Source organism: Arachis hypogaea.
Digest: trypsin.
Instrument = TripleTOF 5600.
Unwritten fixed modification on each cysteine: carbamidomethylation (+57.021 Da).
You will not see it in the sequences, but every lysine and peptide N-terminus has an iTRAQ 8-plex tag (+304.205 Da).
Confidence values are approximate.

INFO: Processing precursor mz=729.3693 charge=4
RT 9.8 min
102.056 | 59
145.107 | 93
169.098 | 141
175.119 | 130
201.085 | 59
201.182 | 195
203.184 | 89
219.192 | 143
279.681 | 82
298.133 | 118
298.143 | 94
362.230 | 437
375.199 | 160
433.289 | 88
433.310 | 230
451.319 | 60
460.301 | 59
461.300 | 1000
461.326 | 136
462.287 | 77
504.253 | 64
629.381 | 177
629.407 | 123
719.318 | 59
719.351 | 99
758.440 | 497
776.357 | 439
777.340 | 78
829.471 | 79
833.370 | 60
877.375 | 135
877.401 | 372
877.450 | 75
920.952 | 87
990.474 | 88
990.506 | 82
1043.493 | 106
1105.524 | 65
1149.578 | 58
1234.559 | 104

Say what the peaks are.
* 175.12 = y1 +R
* 375.20 = y3 +AE
* 719.32 = y7
* 776.36 = y8 +G
* 877.40 = y9 +T
* 990.47 = y10 +I
* 1105.52 = y11 +D
* 1234.56 = y12 +E
* 877.45 = y14^2 +SK
* 920.95 = y15^2 +S
* 362.23 = b1 +G
* 461.30 = b2 +V
* 629.38 = b4 +PA
* 758.44 = b5 +E
* 829.47 = b6 +A
* 433.31 = a2
* 169.10 = int(PA)
* 201.09 = int(AE)
* 102.06 = immonium E

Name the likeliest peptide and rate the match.
GVPAEAGTSSSKEDITGGSAEAER
How sure: confident
Alternative assignments: none